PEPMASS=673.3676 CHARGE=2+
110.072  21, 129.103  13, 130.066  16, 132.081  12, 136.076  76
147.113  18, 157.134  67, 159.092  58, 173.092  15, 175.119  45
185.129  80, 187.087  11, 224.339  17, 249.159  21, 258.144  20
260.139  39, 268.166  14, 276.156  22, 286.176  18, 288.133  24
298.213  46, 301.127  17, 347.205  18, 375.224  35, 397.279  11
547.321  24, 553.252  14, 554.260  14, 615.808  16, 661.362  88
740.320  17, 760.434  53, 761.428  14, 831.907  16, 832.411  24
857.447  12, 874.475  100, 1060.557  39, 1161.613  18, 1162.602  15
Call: IATWNVNSITAR (firm, 99%)
Monoisotopic mass: 1344.7150 Da
Share of listed intensity explained: 59%
Cleavages seen: 8 of 11
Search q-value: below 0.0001
Measured neutral mass: 1344.721 Da
Stretches of unproven order: I1-A2, S8-I9, T10-A11
Labelled peaks: y_1 +R at 175.119, y_3 +TA at 347.205, y_5 +SI at 547.321, y_6 +N at 661.362, y_7 +V at 760.434, y_8 +N at 874.475, y_9 +W at 1060.557, y_10 +T at 1161.613, b_2 +IA at 185.129, b_3 +T at 286.176, y_8-NH3 at 857.447, b_3-H2O at 268.166, a_2 at 157.134, AT internal at 173.092, TW-CO internal at 260.139, TW internal at 288.133, immonium W at 159.092

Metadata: This sample is of Streptomyces peucetius subsp. caesius origin. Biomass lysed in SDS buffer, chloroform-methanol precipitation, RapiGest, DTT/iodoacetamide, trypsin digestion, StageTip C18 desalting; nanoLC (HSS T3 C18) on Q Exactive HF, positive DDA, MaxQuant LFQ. The proteins had been digested by trypsin. The instrument in this experiment was Q Exactive HF; ions were fragmented by HCD.